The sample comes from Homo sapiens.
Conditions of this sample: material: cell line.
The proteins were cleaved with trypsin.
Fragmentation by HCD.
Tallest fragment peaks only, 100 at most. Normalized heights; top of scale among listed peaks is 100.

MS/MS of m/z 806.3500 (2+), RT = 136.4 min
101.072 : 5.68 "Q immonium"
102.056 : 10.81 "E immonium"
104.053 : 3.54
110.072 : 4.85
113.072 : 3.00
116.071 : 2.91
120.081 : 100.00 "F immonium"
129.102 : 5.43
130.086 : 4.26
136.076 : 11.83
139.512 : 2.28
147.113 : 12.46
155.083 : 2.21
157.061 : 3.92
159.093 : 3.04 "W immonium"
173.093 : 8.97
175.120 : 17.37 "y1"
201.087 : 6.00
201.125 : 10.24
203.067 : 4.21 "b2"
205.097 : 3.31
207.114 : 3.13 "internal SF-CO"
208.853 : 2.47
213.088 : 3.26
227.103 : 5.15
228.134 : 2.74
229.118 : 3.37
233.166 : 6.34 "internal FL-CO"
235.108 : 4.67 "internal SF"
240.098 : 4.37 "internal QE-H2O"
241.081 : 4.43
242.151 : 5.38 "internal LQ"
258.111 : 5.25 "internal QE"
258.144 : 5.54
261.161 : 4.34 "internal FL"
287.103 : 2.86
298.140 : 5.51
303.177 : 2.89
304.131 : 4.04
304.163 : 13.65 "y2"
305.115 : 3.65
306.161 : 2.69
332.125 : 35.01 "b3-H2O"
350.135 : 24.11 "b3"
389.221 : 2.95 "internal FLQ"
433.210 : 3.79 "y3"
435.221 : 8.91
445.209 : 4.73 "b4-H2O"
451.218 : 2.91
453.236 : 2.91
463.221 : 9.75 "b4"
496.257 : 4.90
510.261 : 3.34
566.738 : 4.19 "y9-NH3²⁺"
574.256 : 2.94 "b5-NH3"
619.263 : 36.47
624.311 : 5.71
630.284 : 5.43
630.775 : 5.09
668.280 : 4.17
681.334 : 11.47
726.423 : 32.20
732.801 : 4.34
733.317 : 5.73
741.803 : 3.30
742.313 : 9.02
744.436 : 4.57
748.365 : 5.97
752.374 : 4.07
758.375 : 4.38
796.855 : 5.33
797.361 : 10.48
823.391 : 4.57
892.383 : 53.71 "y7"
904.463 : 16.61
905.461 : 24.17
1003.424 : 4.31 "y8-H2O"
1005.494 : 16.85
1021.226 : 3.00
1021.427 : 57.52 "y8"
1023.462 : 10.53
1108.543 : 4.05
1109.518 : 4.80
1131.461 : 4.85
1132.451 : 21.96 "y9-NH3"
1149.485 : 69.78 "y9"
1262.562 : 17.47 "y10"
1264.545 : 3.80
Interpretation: N[+0.9840]SFLQESWGEEER (confidence 0.99)
PTMs: deamidation on N1
Calculated monoisotopic mass: 1610.6849 Da
Precursor mass error: +0.4 ppm
Bonds covered: 8 of 12
Taxon: Homo sapiens
Measured neutral mass: 1610.685 Da